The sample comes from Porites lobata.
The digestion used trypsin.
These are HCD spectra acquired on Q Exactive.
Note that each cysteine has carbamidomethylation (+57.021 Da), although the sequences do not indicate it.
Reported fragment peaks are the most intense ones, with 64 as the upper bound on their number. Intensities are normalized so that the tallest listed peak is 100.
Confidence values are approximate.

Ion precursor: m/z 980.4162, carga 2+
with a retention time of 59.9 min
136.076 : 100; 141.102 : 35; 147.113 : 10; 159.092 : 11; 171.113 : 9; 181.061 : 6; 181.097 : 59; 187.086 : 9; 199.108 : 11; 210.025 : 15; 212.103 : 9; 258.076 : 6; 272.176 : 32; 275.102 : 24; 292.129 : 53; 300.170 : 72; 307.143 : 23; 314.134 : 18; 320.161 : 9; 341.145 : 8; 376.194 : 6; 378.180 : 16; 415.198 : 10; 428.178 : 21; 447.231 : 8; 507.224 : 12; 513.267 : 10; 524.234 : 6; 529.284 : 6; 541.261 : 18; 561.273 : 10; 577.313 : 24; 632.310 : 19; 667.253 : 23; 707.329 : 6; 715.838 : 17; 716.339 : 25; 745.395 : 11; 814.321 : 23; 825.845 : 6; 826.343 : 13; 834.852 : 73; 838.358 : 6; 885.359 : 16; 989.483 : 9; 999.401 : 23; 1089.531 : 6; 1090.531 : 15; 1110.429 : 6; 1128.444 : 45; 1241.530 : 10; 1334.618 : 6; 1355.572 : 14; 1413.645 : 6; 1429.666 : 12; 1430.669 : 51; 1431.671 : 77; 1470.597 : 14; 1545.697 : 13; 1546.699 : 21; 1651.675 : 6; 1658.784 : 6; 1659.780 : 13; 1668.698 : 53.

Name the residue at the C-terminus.
Lysine, written K.

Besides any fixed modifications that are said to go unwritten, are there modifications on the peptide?
No, none to report.

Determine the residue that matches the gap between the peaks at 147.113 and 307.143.
The distance between the peaks is 160.030, which fits the residue mass of cysteine (C) with carbamidomethylation, 160.031.

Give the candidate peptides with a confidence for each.
YQPTDNIENAFCEACK
ID confidence: 99%
Next best: none in contention

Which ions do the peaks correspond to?
136.08: imm Y, 834.85: y14^2, 181.10: internal PT-H2O, 292.13: b2, 1668.70: y14, 1128.44: y9, 275.10: b2-NH3, 999.40: y8, 814.32: y6, 307.14: y2, 667.25: y5, 428.18: internal PTDN, 314.13: internal PTD, 541.26: internal PTDNI, 378.18: y3, 885.36: y7, 1355.57: y11, 1470.60: y12, 826.34: y14-NH3^2, 507.22: y4, 199.11: internal PT, 147.11: y1, 1241.53: y10, 171.11: internal PT-CO, 825.85: y14-H2O^2, 1110.43: y9-H2O, 1651.68: y14-NH3
Likely co-fragmented peptide: IWLDPNETNEIANANSR (2+), giving 300.17: b2, 376.19: y3, 447.23: y4, 561.27: y5, 632.31: y6, 745.40: y7, 1089.53: y10, 1429.67: y13